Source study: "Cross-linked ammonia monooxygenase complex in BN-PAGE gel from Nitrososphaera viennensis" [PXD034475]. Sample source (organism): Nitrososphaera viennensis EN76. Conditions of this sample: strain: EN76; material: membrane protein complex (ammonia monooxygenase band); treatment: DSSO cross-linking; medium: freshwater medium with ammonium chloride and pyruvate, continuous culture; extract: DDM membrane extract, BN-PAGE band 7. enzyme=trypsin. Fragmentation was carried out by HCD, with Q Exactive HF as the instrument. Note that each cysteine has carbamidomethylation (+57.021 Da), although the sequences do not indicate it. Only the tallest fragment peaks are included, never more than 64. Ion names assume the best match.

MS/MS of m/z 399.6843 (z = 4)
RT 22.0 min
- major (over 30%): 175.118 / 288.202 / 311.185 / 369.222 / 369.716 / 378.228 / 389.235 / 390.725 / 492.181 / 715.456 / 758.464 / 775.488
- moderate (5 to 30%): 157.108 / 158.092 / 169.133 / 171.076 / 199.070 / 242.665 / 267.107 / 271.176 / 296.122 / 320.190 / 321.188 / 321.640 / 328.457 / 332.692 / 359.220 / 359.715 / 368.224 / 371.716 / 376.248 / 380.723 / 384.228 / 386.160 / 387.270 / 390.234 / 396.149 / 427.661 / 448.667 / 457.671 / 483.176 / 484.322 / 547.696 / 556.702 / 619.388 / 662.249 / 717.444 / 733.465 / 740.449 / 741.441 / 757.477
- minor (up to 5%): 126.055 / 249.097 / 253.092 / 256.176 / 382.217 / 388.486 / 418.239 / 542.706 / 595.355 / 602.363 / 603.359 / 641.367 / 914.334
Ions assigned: nothing assigned
Best match: no peptide assigned
Neutral mass: 1594.708 Da